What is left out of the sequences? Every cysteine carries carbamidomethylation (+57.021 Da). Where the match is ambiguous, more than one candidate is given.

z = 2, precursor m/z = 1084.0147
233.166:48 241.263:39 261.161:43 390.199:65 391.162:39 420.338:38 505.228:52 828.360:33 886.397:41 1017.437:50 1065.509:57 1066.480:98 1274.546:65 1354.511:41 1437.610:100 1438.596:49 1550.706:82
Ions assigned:
505.228  y4
886.397  y7
1017.437  y8
1274.546  y10
1437.610  y11
1550.706  y12
261.161  b2
390.199  b3
233.166  a2
391.162  internal FEN
Assignment: LFENILYQEMSFFDQDK, high, 99%
Monoisotopic mass: 2165.9980 Da
Precursor mass error: +7.8 ppm
Bond coverage: 8 of 16

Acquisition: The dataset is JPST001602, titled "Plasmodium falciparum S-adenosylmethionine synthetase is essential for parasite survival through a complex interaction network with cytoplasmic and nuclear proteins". Sample details: organism: Plasmodium falciparum; strain: NF54; extract: streptavidin pull-down of biotinylated proteins; method: nanoLC-MS/MS Orbitrap Exploris 480 DDA positive mode. Digestion was done with trypsin. Ion dissociation was performed by HCD.